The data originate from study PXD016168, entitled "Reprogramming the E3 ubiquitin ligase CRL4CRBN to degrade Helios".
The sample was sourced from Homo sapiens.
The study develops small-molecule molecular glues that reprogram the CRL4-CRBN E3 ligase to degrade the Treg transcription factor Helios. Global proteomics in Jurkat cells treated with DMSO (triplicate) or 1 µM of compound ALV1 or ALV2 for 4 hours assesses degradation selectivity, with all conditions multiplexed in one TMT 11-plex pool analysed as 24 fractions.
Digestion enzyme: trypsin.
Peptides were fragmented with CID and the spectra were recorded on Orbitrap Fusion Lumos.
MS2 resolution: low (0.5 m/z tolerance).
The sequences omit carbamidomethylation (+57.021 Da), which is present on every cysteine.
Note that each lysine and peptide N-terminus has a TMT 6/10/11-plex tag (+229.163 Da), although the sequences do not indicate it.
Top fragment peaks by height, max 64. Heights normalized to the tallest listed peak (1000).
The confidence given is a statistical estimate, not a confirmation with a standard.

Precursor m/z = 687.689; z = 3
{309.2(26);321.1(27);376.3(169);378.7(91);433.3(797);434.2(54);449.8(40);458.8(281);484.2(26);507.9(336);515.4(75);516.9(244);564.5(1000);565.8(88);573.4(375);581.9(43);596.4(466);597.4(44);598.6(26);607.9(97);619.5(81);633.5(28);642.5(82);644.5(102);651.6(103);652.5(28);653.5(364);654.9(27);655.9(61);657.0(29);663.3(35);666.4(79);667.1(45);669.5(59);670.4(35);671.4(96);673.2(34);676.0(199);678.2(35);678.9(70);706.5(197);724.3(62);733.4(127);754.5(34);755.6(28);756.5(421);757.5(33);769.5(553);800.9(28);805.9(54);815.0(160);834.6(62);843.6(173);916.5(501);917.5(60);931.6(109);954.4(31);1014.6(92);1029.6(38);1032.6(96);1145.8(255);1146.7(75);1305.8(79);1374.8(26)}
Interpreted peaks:
y1 +K	376.3
y2 +G	433.3
y3 +Y	596.4
y4 +C	756.5
y4(2+)	378.7
y5 +C	916.5
y5(2+)	458.8
y6 +L	1029.6
y6(2+)	515.4
y7(2+) +T	565.8
b3 +LEF	619.5
b4 +S	706.5
b6 +PQ	931.6
b7 +T	1032.6
b7(2+)	516.9
b8 +L	1145.8
b8(2+)	573.4
b9 +C	1305.8
b9(2+)	653.5
b10(2+) +C	733.4
b11(2+) +Y	815.0
b12(2+) +G	843.6
y9-H2O(2+)	669.5
b7-H2O	1014.6
b7-H2O(2+)	507.9
b8-H2O(2+)	564.5
b9-H2O(2+)	644.5
b11-H2O(2+)	805.9
b12-H2O(2+)	834.6
y2+i	434.2
y3+i	597.4
y4+i	757.5
y5+i	917.5
b8+i	1146.7
Assignment: LEFSPQTLCCYGK, 0.99
Modified residues: only the fixed ones
Elemental formula: C86[13C]8H147N19[15N]2O26S2
Monoisotopic mass: 2060.0477 Da
Explained intensity: 78%
Protein match: Histone acetyltransferase p300 (EP300, Q09472)
Taxon: Homo sapiens
Order not shown by the fragments: L1-F3, P5-Q6